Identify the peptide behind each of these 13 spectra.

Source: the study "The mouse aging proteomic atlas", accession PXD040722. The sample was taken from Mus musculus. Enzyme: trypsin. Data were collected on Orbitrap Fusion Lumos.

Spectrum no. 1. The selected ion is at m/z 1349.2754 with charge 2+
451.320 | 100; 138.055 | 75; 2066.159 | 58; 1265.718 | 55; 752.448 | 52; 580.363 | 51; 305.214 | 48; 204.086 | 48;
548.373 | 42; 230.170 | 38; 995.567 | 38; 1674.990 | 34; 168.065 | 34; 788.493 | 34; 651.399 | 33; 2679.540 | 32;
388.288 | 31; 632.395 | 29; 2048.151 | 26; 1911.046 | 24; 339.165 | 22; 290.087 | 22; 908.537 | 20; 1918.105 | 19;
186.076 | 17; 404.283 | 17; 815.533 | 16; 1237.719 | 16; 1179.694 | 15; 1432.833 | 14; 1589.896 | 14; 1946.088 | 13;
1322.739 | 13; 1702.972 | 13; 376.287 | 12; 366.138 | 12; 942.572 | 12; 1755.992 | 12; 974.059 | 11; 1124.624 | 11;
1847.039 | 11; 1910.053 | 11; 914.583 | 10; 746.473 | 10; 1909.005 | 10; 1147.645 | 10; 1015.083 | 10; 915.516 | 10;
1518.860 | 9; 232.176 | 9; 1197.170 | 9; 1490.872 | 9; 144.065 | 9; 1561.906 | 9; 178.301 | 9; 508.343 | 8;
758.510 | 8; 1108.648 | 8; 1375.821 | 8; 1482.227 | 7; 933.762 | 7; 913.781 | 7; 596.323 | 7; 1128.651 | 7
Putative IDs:
1. (tmtpro)-VLDRPGPPEGPVAISGVTAEK(tmtpro)	0.99
Modified residues: a TMTpro tag on the N-terminus and a TMTpro tag on K21
Protein's organism: Mus musculus
Residues whose order the peaks leave open: L2-D3, P5-G6, P7-E9, P11-V12
Marked peaks:
- y1, 451.32
- y2, 580.36
- y3, 651.40
- y4, 752.45
- y6, 908.54
- y7, 995.57
- y8, 1108.65
- y9, 1179.69
- y11, 1375.82
- y12, 1432.83
- y15, 1755.99
- y17, 1910.05
- y18, 2066.16
- y20(2+), 1147.65
- b1, 404.28
- b3, 632.40
- b4, 788.49
- b6, 942.57
- b9, 1265.72
- b10, 1322.74
- b12, 1518.86
- b13, 1589.90
- b14, 1702.97
- b16, 1847.04
- b17, 1946.09
- y18-H2O, 2048.15
- b16-NH3(2+), 915.52
- b18-H2O(2+), 1015.08
- a1, 376.29
- a9, 1237.72
- a12, 1490.87
- a13, 1561.91
- a14, 1674.99
- a17, 1918.11
- tag ion, 305.21
- y17 isotope, 1911.05

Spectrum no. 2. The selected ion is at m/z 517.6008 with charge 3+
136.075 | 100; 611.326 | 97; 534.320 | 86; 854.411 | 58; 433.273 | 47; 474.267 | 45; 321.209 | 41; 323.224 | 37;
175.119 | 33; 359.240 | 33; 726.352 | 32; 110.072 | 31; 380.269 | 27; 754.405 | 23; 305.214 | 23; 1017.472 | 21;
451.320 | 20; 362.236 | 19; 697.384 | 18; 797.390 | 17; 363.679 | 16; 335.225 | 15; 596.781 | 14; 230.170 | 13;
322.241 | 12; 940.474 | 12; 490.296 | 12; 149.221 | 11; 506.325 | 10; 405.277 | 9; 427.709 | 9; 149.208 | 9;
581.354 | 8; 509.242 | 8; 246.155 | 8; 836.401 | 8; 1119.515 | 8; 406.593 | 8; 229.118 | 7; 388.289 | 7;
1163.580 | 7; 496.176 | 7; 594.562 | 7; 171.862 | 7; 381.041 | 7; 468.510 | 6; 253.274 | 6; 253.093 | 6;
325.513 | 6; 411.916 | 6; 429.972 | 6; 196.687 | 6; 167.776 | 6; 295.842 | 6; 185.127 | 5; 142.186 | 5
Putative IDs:
1. (tmtpro)-GATYGADHDLAR	0.99
Modified residues: a TMTpro tag on the N-terminus
Protein's organism: Mus musculus
Residues whose order the peaks leave open: none
Marked peaks:
- y1, 175.12
- y2, 246.16
- y3, 359.24
- y4, 474.27
- y5, 611.33
- y6, 726.35
- y6(2+), 363.68
- y7, 797.39
- y8, 854.41
- y8(2+), 427.71
- y9, 1017.47
- y9(2+), 509.24
- b1, 362.24
- b2, 433.27
- b3, 534.32
- b4, 697.38
- b5, 754.41
- b7, 940.47
- b9(2+), 596.78
- y8-H2O, 836.40
- a2, 405.28
- a3, 506.33
- int LA, 185.13
- int DL, 229.12
- int DH, 253.09
- H immonium, 110.07
- Y immonium, 136.08
- tag ion, 305.21

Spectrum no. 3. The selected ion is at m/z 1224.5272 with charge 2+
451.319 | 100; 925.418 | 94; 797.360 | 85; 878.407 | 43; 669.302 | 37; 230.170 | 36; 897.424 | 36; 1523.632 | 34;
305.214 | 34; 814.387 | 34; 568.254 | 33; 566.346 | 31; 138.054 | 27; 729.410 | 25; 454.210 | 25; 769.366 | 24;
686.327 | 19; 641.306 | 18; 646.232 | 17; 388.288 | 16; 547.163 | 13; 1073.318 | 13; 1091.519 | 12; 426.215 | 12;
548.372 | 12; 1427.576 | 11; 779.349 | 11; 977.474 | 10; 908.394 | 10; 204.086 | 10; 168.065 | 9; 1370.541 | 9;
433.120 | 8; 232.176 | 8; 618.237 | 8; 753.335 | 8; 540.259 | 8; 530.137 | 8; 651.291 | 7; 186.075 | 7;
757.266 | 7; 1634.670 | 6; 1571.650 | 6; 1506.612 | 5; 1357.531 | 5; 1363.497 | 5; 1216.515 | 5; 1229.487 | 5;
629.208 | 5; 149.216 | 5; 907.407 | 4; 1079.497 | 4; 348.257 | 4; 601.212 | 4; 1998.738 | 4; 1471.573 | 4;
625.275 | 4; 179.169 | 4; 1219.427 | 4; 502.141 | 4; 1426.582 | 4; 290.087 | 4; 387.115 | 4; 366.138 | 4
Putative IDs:
1. [+304.2071]-C[+45.9877]NTQQPGC[+45.9877]ENVC[+45.9877]YDK[+304.2071]	0.90
Protein's organism: Mus musculus
Marked peaks:
- y1, 451.32
- y2, 566.35
- y3, 729.41
- y4, 878.41
- y5, 977.47
- y6, 1091.52
- y9, 1426.58
- y10, 1523.63
- b1, 454.21
- b2, 568.25
- b3, 669.30
- b4, 797.36
- b5, 925.42
- b7, 1079.50
- b9, 1357.53
- b10, 1471.57
- y10-NH3, 1506.61
- y11-NH3, 1634.67
- b3-H2O, 651.29
- b4-H2O, 779.35
- b5-H2O, 907.41
- b5-NH3, 908.39
- a1, 426.22
- a2, 540.26
- a3, 641.31
- a4, 769.37
- a5, 897.42
- int PGC[+45.9877]E, 433.12
- int PGC[+45.9877]EN, 547.16
- int PGC[+45.9877]ENV, 646.23
- tag ion, 305.21

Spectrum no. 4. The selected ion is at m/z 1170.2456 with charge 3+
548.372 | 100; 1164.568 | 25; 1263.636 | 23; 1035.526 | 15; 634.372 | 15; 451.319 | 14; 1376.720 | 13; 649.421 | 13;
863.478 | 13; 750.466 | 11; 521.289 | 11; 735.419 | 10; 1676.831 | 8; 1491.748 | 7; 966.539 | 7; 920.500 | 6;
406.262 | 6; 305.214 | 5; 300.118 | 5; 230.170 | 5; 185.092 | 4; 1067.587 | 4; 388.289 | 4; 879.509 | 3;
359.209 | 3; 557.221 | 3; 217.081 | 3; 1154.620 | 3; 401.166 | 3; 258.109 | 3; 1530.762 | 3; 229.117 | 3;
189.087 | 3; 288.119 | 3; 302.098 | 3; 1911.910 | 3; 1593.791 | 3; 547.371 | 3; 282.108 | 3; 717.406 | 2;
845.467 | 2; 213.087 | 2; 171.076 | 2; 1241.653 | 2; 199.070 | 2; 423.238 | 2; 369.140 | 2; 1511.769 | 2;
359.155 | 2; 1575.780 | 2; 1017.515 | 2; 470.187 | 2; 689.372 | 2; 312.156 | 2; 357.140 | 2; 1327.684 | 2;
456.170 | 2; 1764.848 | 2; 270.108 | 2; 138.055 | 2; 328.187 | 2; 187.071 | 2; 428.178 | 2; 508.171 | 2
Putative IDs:
1. (tmtpro)-TDLTQGDEVIDTTSEAGETSSTSETTPK(tmtpro)	0.99
Modified residues: a TMTpro tag on the N-terminus and a TMTpro tag on K28
Protein's organism: Mus musculus
Residues whose order the peaks leave open: T12-T19
Marked peaks:
- y1, 451.32
- y2, 548.37
- y3, 649.42
- y4, 750.47
- y5, 879.51
- y6, 966.54
- y7, 1067.59
- y8, 1154.62
- y9, 1241.65
- b1, 406.26
- b2, 521.29
- b3, 634.37
- b4, 735.42
- b5, 863.48
- b6, 920.50
- b7, 1035.53
- b8, 1164.57
- b9, 1263.64
- b10, 1376.72
- b11, 1491.75
- b4-H2O, 717.41
- b5-H2O, 845.47
- b7-H2O, 1017.52
- b12-NH3, 1575.78
- b13-NH3, 1676.83
- int TS-H2O, 171.08
- int GE, 187.07
- int TS, 189.09
- int DT-H2O, 199.07
- int DT, 217.08
- int DL, 229.12
- int EAG, 258.11
- int SEA-H2O, 270.11
- int SEA, 288.12
- int GDE, 302.10
- int VID, 328.19
- int AGET, 359.16
- int GDEV, 401.17
- tag ion, 305.21

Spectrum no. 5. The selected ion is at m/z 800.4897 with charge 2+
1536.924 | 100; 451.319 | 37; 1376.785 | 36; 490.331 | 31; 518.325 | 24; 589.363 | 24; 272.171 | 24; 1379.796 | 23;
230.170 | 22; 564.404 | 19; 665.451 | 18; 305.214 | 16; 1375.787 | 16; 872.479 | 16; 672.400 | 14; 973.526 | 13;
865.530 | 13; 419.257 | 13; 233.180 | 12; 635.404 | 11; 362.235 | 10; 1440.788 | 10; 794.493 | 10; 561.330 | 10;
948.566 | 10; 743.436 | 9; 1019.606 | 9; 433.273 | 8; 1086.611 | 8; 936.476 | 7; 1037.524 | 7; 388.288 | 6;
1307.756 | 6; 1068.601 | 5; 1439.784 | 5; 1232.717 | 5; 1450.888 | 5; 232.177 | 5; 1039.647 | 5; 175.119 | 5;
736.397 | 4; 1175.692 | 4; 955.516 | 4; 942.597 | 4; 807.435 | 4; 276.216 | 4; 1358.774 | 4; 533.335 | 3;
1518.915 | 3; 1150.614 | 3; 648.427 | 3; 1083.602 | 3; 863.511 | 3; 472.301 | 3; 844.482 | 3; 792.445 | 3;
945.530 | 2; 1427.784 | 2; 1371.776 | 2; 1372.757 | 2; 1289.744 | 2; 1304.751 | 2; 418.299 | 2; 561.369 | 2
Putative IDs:
1. (tmtpro)-QQPPPLPSK(tmtpro)	0.90
Modified residues: a TMTpro tag on the N-terminus and a TMTpro tag on K9
Protein's organism: Mus musculus
Residues whose order the peaks leave open: P4-L6, P7-S8
Marked peaks:
- y1, 451.32
- y3, 635.40
- y6, 942.60
- y7, 1039.65
- b1, 433.27
- b2, 561.33
- a2, 533.34
- tag ion, 305.21

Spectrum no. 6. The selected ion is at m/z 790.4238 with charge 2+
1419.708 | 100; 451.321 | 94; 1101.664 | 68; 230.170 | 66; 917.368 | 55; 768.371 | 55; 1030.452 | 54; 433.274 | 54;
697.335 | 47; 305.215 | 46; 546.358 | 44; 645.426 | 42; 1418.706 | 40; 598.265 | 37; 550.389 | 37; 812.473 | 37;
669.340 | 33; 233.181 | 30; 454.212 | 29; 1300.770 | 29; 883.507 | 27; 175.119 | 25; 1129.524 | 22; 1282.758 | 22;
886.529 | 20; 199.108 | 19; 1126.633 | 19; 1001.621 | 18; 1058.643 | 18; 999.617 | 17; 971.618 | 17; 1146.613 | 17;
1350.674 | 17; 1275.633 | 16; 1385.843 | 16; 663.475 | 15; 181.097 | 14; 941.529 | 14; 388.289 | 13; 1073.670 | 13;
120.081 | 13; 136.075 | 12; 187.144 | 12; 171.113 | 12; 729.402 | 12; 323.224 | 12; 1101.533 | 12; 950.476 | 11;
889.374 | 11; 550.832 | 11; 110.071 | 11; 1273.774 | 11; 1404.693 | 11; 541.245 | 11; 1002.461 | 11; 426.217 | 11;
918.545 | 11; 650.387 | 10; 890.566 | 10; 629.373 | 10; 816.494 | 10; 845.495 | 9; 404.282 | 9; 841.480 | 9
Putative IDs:
1. [+304.2071]-C[+45.9877]SGVAC[+45.9877]LVK[+304.2071]	0.90
Protein's organism: Mus musculus
Marked peaks:
- y1, 451.32
- y2, 550.39
- y3, 663.48
- y4, 812.47
- y5, 883.51
- y8, 1126.63
- b1, 454.21
- b2, 541.25
- b3, 598.27
- b4, 697.34
- b5, 768.37
- b6, 917.37
- b7, 1030.45
- b8, 1129.52
- a1, 426.22
- a4, 669.34
- a6, 889.37
- a7, 1002.46
- a8, 1101.53
- tag ion, 305.22

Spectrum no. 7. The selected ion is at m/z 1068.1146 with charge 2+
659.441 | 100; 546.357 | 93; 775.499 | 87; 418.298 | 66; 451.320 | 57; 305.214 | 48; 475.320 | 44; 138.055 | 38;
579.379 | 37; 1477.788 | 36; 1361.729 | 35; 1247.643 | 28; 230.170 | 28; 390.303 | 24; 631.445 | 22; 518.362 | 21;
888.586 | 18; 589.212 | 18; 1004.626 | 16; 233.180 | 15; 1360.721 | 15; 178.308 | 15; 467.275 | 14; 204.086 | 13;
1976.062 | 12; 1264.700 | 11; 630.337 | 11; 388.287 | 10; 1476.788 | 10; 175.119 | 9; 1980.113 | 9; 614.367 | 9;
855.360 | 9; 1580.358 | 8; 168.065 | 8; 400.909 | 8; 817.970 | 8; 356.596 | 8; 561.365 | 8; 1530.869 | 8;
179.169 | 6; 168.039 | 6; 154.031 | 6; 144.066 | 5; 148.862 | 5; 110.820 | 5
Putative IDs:
1. (tmtpro)-LGALPDSSSDLPVQK(tmtpro)	0.99
Modified residues: a TMTpro tag on the N-terminus and a TMTpro tag on K15
Protein's organism: Mus musculus
Residues whose order the peaks leave open: P5-D6, S7-D10, P12-V13
Marked peaks:
- y1, 451.32
- y2, 579.38
- y4, 775.50
- y5, 888.59
- y9, 1264.70
- y11, 1476.79
- b1, 418.30
- b2, 475.32
- b3, 546.36
- b4, 659.44
- b10, 1247.64
- b11, 1360.72
- y2-H2O, 561.37
- y10-H2O, 1361.73
- a1, 390.30
- a3, 518.36
- a4, 631.45
- int PDSSSD, 589.21
- tag ion, 305.21

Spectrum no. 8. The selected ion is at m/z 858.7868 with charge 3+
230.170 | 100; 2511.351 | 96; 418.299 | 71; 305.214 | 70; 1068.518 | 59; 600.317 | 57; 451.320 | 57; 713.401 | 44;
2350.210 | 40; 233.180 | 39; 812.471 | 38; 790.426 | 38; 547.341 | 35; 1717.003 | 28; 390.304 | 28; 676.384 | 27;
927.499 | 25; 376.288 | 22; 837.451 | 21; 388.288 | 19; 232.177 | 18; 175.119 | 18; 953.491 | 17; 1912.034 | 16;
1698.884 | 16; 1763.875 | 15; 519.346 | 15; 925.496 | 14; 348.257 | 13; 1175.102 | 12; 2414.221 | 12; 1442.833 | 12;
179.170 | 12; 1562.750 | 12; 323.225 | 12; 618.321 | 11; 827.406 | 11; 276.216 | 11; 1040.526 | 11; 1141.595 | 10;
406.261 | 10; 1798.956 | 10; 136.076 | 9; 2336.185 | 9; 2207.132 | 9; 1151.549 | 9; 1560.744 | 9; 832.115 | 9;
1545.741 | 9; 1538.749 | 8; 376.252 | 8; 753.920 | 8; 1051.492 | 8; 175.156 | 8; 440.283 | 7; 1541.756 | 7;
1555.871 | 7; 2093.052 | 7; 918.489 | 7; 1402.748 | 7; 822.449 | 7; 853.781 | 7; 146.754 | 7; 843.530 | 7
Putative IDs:
1. [+304.2071]-LEENYDM[+15.9949]K[+304.2071]DVLC[+45.9877]K[+304.2071]	0.90
Protein's organism: Mus musculus
Marked peaks:
- y1, 451.32
- y2, 600.32
- y3, 713.40
- y4, 812.47
- y5, 927.50
- y7(2+), 753.92
- b1, 418.30
- b2, 547.34
- b3, 676.38
- b4, 790.43
- b5, 953.49
- b6, 1068.52
- y7-CH4SO, 1442.83
- y12-CH4SO, 2093.05
- b6-NH3, 1051.49
- b7-CH4SO, 1151.55
- b9-CH4SO, 1698.88
- a1, 390.30
- a2, 519.35
- a5, 925.50
- a6, 1040.53
- p-CH4SO(3+), 837.45
- Y immonium, 136.08
- tag ion, 305.21

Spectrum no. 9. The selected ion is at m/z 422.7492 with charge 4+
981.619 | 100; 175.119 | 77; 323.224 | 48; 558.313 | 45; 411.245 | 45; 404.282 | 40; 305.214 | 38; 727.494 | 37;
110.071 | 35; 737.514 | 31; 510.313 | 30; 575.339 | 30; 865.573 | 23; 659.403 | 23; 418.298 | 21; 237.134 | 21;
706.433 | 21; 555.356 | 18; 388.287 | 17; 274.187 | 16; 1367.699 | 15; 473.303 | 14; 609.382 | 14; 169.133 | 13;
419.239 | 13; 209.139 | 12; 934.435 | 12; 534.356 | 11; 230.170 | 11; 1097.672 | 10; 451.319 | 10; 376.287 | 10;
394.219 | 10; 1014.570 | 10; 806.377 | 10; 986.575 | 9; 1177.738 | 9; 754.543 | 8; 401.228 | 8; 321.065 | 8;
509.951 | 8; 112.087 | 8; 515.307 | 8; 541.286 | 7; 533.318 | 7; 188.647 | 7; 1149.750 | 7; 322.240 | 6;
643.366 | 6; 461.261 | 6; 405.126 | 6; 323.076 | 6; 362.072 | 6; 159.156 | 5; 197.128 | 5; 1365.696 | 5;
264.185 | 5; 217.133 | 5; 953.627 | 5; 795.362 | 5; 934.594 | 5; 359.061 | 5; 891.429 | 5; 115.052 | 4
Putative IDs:
1. [+304.2071]-K[+304.2071]QC[+45.9877]VPFRR	0.90
Marked peaks:
- y1, 175.12
- y4, 575.34
- b1, 737.51
- b2, 865.57
- b3, 1014.57
- y3-NH3, 461.26
- y4-NH3, 558.31
- y6-NH3, 806.38
- y7-NH3, 934.44
- a3, 986.58
- int PFR, 401.23
- R-NH3 immonium, 112.09
- tag ion, 305.21

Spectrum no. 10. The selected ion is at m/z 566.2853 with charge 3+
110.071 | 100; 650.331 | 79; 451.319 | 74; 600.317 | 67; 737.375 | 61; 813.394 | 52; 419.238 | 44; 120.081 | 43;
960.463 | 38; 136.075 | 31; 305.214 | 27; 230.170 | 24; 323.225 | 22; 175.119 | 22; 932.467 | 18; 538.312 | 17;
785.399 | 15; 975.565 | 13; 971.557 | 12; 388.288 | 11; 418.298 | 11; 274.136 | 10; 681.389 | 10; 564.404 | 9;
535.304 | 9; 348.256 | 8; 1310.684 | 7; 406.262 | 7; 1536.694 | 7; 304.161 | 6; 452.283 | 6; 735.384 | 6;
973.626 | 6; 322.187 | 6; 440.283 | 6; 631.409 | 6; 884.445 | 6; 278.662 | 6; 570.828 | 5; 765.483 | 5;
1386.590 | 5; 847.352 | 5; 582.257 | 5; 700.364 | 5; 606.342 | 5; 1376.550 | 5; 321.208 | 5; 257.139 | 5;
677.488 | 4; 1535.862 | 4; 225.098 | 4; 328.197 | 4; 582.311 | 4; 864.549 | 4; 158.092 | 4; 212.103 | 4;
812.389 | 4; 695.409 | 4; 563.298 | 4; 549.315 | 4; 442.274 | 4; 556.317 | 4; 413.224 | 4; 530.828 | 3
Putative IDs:
1. [+304.2071]-TEDYFHC[+45.9877]K[+304.2071]	0.90
Protein's organism: Mus musculus
Marked peaks:
- y1, 451.32
- y2, 600.32
- y3, 737.38
- y4, 884.45
- b1, 406.26
- b2, 535.30
- b3, 650.33
- b4, 813.39
- b5, 960.46
- a4, 785.40
- a5, 932.47
- H immonium, 110.07
- F immonium, 120.08
- Y immonium, 136.08
- tag ion, 305.21

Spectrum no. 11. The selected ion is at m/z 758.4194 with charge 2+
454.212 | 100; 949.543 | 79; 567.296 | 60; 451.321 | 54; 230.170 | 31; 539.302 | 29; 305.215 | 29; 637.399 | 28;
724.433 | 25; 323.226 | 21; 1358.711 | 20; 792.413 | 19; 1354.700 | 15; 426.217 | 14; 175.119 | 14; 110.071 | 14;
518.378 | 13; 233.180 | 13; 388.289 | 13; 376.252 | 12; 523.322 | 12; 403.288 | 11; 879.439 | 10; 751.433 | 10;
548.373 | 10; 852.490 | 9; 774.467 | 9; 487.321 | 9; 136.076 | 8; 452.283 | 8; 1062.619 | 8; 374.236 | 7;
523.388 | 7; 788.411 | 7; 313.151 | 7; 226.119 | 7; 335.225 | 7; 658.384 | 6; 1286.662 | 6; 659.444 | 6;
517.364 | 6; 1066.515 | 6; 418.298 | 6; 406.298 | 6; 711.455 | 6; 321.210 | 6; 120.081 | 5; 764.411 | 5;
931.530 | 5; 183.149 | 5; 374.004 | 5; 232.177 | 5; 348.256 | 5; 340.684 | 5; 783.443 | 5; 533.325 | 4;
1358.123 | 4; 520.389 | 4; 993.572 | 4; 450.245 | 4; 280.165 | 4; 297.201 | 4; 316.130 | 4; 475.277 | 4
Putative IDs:
1. [+304.2071]-C[+45.9877]IPQSWK[+304.2071]	0.90
Protein's organism: Mus musculus
Marked peaks:
- y1, 451.32
- y2, 637.40
- y3, 724.43
- y4, 852.49
- y5, 949.54
- y5(2+), 475.28
- y6, 1062.62
- b1, 454.21
- b2, 567.30
- b4, 792.41
- b5, 879.44
- y5-H2O, 931.53
- a1, 426.22
- a2, 539.30
- a4, 764.41
- int PQ, 226.12
- int PQS, 313.15
- tag ion, 305.22

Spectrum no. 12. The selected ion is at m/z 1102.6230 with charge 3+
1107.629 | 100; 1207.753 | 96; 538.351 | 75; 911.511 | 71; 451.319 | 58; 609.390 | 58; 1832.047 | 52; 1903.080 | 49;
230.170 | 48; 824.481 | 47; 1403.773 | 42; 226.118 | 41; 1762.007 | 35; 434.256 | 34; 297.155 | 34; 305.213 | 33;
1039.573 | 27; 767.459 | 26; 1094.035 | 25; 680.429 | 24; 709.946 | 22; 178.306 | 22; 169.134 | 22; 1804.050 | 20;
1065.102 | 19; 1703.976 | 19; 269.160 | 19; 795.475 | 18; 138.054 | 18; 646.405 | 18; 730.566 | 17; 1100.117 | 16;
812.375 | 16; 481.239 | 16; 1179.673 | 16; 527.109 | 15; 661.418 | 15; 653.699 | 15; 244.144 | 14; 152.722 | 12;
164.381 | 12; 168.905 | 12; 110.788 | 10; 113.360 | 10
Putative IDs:
1. (tmtpro)-ELVK(tmtpro)EPLGNDGAAPGAAPVSGSAASK(tmtpro)	0.99
Modified residues: a TMTpro tag on the N-terminus, a TMTpro tag on K4 and a TMTpro tag on K26
Protein's organism: Mus musculus
Residues whose order the peaks leave open: L2-V3, K4-E5, P6-D10, G11-A12, P14-A17, P18-V19
Marked peaks:
- y1, 451.32
- y2, 538.35
- y3, 609.39
- y4, 680.43
- y5, 767.46
- y6, 824.48
- y7, 911.51
- y9, 1107.63
- y13, 1403.77
- b1, 434.26
- b3, 646.41
- b5, 1207.75
- b10, 1703.98
- b12, 1832.05
- b13, 1903.08
- b17(2+), 1100.12
- a12, 1804.05
- int APG, 226.12
- int GAAP, 297.16
- int VK(tmtpro)E, 661.42
- tag ion, 305.21

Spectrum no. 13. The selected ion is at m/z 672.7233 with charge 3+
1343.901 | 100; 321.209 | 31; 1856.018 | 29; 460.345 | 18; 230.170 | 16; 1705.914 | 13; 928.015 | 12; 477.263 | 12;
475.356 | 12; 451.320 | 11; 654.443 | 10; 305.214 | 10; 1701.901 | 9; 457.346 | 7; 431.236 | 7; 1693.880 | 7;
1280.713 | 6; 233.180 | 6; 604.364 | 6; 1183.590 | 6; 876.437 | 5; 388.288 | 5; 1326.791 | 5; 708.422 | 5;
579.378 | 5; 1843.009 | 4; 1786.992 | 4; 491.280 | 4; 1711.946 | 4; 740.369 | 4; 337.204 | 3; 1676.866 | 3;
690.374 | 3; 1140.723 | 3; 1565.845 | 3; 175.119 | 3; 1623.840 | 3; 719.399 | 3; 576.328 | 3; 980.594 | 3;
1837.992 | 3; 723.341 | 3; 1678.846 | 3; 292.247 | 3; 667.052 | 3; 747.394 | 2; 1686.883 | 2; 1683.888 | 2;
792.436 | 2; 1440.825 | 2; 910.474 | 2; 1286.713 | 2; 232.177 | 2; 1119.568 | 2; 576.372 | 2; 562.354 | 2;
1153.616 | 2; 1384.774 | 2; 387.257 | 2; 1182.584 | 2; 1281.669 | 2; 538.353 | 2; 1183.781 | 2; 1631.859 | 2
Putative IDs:
1. (tmtpro)-GDVNGEK(tmtpro)EQK(tmtpro)	0.90
Modified residues: a TMTpro tag on the N-terminus, a TMTpro tag on K7 and a TMTpro tag on K10
Protein's organism: Mus musculus
Residues whose order the peaks leave open: G1-D2
Marked peaks:
- y1, 451.32
- y2, 579.38
- y3, 708.42
- y4, 1140.72
- y6, 1326.79
- y7, 1440.83
- b2, 477.26
- b3, 576.33
- b4, 690.37
- b5, 747.39
- b6, 876.44
- b8(2+), 719.40
- b9, 1565.85
- y2-NH3, 562.35
- p-NH3(3+), 667.05
- tag ion, 305.21